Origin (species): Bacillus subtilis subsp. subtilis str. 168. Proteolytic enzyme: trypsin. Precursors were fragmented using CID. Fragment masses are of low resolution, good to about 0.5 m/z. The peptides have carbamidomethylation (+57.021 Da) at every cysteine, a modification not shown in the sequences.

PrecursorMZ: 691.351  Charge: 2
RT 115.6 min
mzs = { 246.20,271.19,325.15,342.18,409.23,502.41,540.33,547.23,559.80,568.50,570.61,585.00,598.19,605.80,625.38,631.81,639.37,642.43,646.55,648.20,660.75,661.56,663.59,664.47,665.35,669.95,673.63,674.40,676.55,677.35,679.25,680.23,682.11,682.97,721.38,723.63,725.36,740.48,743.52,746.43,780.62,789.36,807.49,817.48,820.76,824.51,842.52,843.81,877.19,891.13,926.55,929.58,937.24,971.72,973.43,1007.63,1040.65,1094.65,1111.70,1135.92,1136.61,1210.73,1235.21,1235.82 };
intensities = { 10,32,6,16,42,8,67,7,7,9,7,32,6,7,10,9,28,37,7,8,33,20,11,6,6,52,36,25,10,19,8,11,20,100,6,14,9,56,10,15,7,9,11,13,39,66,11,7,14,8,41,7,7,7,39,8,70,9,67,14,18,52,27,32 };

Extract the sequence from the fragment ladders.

Precursor record: m/z 691.351 | charge 2+ | neutral mass 1380.687 Da.

y series from the C-terminal end, starting value H2O + H+ (19.018):
y2 246.20: +227.18 = perhaps A + R, or K/Q + V, or L/I + N (order unknown)
y3 409.23: +163.03 = Y
y4 540.33: +131.10 = M
y5 639.37: +99.04 = V
y6 740.48: +101.11 = T
y7 926.55: +186.07 = W
y8 1040.65: +114.10 = N
y9 1111.70: +71.05 = A
y10 1210.73: +99.03 = V
What remains between the final y ion and the whole peptide (MH+)? 170.96 = perhaps G + N (order unknown)

In the b series, reading runs from the N-terminus and begins at a proton (1.007):
b2 271.19: +270.18 = perhaps N + R (order unknown)
b3 342.18: +70.99 = A
b5 642.43: +300.25 = perhaps H + Y, or N + W (order unknown)
b6 743.52: +101.09 = T
b7 842.52: +99.00 = V
b8 973.43: +130.91 = M
b9 1136.61: +163.18 = Y
b10 1235.82: +99.21 = V
Final b -> MH+ less water: 127.86 = K/Q

Result: {170.96}VANWTVMYV(K/Q), incomplete where a mass is shown.

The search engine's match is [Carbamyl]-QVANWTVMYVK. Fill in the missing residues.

- [Carbamyl]-Q: calculated 171.064, observed 170.96
Total: 1380.686 Da calculated, 1380.687 Da from the precursor.

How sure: 90%
Peak identities: y2 = 246.20; b2 = 271.19; b3-NH3 = 325.15; b3 = 342.18; y3 = 409.23; y4 = 540.33; y10++ = 605.80; b5-NH3 = 625.38; y5 = 639.37; b5 = 642.43; b6-H2O = 725.36; y6 = 740.48; b6 = 743.52; b7-H2O = 824.51; b7 = 842.52; y7 = 926.55; b8 = 973.43; y8 = 1040.65; y9-NH3 = 1094.65; y9 = 1111.70; b9 = 1136.61; y10 = 1210.73; b10 = 1235.82